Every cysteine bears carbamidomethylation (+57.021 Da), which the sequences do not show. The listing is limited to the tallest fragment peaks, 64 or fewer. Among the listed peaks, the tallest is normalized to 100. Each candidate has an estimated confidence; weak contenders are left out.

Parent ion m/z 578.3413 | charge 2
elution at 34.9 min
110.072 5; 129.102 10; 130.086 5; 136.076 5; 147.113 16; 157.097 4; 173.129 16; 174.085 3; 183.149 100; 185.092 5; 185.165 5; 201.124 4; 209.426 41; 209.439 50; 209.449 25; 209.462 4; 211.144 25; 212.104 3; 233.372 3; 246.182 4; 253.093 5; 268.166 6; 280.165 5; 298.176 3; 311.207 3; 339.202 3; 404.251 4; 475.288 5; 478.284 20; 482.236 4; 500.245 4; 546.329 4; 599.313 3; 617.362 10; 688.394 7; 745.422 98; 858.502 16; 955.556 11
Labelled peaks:
147.113 → y1
246.182 → y2
404.251 → y4
475.288 → y5
546.329 → y6
617.362 → y7
688.394 → y8
745.422 → y9
858.502 → y10
955.556 → y11
478.284 → y11^2+
201.124 → b2
298.176 → b3
129.102 → y1-H2O
130.086 → y1-NH3
280.165 → b3-H2O
173.129 → a2
157.097 → int. SP-CO
183.149 → int. PI-CO
185.092 → int. SP
211.144 → int. PI
268.166 → int. PIG
339.202 → int. PIGA
First choice: LSPIGAAAASAVK (prob. 99%)
Calculated mass: 1154.6659 Da; Precursor mass error: +1.8 ppm; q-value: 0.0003; Measured neutral mass: 1154.668 Da; Order not shown by the fragments: L1-S2, S10-A11

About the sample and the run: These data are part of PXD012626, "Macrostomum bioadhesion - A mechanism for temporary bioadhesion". The analysed material came from Macrostomum lignano. The sample: strain: DV1; material: tail tissue; extract: deglycosylated. Peptides were generated by digestion with trypsin. Setup: Q Exactive, HCD.